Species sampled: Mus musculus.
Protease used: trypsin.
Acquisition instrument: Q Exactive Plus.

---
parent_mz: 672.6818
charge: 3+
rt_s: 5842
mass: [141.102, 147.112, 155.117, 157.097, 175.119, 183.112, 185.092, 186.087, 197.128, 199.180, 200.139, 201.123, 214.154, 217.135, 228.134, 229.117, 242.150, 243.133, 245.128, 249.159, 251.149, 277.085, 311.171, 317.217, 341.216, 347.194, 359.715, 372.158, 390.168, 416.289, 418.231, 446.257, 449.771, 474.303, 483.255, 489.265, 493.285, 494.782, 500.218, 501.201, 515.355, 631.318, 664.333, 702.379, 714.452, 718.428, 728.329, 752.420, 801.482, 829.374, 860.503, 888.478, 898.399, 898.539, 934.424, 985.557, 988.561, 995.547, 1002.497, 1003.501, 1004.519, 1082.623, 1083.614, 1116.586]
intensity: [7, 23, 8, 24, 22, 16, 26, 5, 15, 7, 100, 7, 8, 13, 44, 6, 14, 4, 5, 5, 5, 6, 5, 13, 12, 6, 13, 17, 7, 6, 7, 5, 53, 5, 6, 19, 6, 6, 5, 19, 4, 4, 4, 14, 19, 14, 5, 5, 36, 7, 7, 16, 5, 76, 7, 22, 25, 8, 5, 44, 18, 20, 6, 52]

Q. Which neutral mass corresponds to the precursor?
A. First m/z − 1.00728, then × 3: 2015.024 Da.

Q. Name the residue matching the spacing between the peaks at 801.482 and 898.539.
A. Gap 97.057: proline (P), residue mass 97.053.

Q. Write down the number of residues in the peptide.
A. 19 residues.

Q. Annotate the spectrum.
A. 147.112 = y1, 214.154 = a2, 242.150 = b2, 317.217 = y3, 372.158 = b3-NH3, 390.168 = int. LM[+15.9949]E, 416.289 = y4, 449.771 = y9^2, 483.255 = int. PSAQV, 493.285 = y10^2, 500.218 = b4-H2O, 501.201 = b4-NH3, 515.355 = y5, 631.318 = b5, 714.452 = y7, 728.329 = b6-H2O, 801.482 = y8, 829.374 = b7-H2O, 898.539 = y9, 934.424 = b8, 985.557 = y10, 1082.623 = y11

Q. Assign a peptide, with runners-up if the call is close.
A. QLM[+15.9949]ELDTSPSPSAQVVGLK
Confidence in the match: very strong
Probably mixed in: NILDSVNVAAAEK (2+, m/z 672.36): 228.134 = b2, 341.216 = b3, 347.194 = y3, 418.231 = y4, 489.265 = y5, 702.379 = y7, 888.478 = y9, 1003.501 = y10, 1116.586 = y11